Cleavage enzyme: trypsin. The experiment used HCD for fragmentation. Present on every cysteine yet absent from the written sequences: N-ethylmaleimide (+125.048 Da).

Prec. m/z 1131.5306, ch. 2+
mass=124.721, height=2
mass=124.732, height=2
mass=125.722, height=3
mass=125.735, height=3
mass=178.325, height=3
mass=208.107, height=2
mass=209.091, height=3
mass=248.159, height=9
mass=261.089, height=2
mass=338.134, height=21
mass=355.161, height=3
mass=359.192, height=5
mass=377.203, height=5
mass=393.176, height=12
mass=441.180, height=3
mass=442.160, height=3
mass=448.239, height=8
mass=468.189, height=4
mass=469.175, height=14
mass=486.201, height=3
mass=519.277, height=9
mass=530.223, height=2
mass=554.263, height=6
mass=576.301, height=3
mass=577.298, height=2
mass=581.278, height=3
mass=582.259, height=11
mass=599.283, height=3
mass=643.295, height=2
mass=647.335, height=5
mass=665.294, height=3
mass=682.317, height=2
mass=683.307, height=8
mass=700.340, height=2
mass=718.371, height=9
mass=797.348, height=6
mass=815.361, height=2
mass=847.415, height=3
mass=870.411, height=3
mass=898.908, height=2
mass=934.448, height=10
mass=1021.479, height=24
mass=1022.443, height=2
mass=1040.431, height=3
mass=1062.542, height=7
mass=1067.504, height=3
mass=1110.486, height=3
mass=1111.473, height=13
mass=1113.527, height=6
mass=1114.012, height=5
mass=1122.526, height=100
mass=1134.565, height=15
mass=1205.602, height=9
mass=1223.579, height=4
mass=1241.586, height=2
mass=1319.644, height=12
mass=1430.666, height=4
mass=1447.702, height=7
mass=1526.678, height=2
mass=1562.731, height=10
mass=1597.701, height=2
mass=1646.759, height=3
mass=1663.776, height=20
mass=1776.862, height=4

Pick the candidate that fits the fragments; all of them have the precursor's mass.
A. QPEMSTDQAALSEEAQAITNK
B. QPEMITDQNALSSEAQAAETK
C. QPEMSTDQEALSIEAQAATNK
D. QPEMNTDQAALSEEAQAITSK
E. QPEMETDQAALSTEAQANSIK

(B)

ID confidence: 99%
Identified fragments: 208.107 -> b2-H2O, 209.091 -> b2-NH3, 248.159 -> y2, 261.089 -> internal EM, 338.134 -> b3-NH3, 355.161 -> b3, 359.192 -> y3-H2O, 377.203 -> y3, 448.239 -> y4, 468.189 -> b4-H2O, 469.175 -> b4-NH3, 486.201 -> b4, 519.277 -> y5, 581.278 -> b5-H2O, 582.259 -> b5-NH3, 599.283 -> b5, 647.335 -> y6, 682.317 -> b6-H2O, 683.307 -> b6-NH3, 700.340 -> b6, 718.371 -> y7, 797.348 -> b7-H2O, 815.361 -> b7, 847.415 -> y8, 934.448 -> y9, 1021.479 -> y10, 1040.431 -> b9-NH3, 1067.504 -> y20++, 1110.486 -> b10-H2O, 1111.473 -> b10-NH3, 1122.526 -> p-H2O++, 1134.565 -> y11, 1205.602 -> y12, 1223.579 -> b11-H2O, 1241.586 -> b11, 1319.644 -> y13, 1430.666 -> y14-NH3, 1447.702 -> y14, 1526.678 -> b14-H2O, 1562.731 -> y15, 1646.759 -> y16-NH3, 1663.776 -> y16, 1776.862 -> y17